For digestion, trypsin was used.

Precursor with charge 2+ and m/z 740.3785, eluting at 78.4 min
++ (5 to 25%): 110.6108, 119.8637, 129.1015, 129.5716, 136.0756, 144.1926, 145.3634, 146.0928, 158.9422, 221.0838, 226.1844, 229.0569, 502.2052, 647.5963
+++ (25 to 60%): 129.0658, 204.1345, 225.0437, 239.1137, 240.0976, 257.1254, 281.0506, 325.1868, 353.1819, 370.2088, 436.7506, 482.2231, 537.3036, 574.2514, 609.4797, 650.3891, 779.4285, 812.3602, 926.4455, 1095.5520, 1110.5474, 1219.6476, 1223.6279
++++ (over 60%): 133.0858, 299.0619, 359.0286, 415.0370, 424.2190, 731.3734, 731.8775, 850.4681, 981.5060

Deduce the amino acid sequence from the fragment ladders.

The precursor's neutral mass is 1478.742 Da, given m/z 740.3785 and charge 2+.

y ladder (C-terminus first), start = water + proton (19.018):
y2 204.1345: +185.1167 = possibly G + K
y4 424.2190: +220.0845 = possibly G + Y
y5 537.3036: +113.0846 = L/I
y6 650.3891: +113.0855 = L/I
y7 779.4285: +129.0394 = E
y8 850.4681: +71.0396 = A
y9 981.5060: +131.0379 = M
y10 1110.5474: +129.0414 = E
y11 1223.6279: +113.0805 = L/I
Intact peptide (MH+) less the final y ion: 256.12 = maybe Q + Q

Stepping through the b ions from the N-terminus, beginning from a proton (1.007):
b2 257.1254: +256.1181 = maybe Q + Q
b3 370.2088: +113.0834 = L/I

From these steps alone: {256.1181}LEMAELL{220.0845}{185.1167}. Read L as L or I.

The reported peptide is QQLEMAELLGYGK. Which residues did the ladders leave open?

256.1181 = QQ (calculated 256.117)
220.0845 = GY (calculated 220.085)
185.1167 = GK (calculated 185.116)
Calculated mass 1478.744 Da; observed 1478.742 Da.

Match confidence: secure
Fragment assignments:
204.13: y2
424.22: y4
537.30: y5
650.39: y6
779.43: y7
850.47: y8
981.51: y9
1110.55: y10
1223.63: y11
257.13: b2
370.21: b3
129.10: y1-H2O
239.11: b2-H2O
240.10: b2-NH3
353.18: b3-NH3
482.22: b4-NH3
812.36: b7-H2O
1095.55: b10-H2O
731.37: prec-H2O++
136.08: imm. Y
731.88: prec-H2O++ M+1